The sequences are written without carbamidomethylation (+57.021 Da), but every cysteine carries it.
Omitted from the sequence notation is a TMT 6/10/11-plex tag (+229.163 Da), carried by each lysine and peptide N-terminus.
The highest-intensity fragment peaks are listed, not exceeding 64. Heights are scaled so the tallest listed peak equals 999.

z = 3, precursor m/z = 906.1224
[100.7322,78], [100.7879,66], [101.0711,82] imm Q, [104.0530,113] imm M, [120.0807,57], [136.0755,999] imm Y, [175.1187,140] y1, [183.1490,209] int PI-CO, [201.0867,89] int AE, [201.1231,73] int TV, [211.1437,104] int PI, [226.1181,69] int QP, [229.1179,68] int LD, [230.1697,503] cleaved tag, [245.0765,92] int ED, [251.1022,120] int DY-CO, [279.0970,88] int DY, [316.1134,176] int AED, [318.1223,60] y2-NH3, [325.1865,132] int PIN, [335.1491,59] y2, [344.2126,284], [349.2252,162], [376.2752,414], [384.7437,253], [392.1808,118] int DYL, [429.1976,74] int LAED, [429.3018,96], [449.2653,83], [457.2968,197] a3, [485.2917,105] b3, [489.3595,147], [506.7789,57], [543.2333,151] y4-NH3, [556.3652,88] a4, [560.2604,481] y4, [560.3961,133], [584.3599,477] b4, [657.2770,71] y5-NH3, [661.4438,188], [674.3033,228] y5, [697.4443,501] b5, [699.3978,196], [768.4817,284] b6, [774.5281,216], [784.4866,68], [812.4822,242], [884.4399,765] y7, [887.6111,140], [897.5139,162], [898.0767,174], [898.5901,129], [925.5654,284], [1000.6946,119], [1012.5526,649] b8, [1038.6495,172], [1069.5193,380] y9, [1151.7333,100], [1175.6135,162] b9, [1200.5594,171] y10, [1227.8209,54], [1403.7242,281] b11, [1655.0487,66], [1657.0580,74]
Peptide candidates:
1. GPTVLAEDYLDIMGQPINPQCR, 0.99
Mods: only the fixed ones; Molecular formula: C115[13C]4H191N30[15N]O37S2; Precursor mass error: -4.0 ppm; Bonds covered: 14 of 21; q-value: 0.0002; Protein match: Vacuolar proton pump subunit B (ATP6V1B2, A0A669BYJ0); Protein positions: 133-154; Organism: Oreochromis niloticus; Residues the ladder does not order: G1-T3, E7-D8, L10-D11, G14-Q15, P16-I17, P19-Q20
Looks chimeric with: NLQNLLILTAIK, charge 2, m/z 906.59; its peaks: 376.2752 [y1], 489.3595 [y2], 560.3961 [y3], 661.4438 [y4], 699.3978 [b4], 774.5281 [y5], 812.4822 [b5], 887.6111 [y6], 925.5654 [b6], 1000.6946 [y7], 1038.6495 [b7], 1151.7333 [b8], 1227.8209 [y9]

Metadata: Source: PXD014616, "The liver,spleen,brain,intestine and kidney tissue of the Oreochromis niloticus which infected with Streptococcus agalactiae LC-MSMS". The sample analysed here came from Oreochromis niloticus niloticus. Experimental condition: fraction: 10. The digestion used trypsin. Instrument and fragmentation method: Q Exactive, HCD.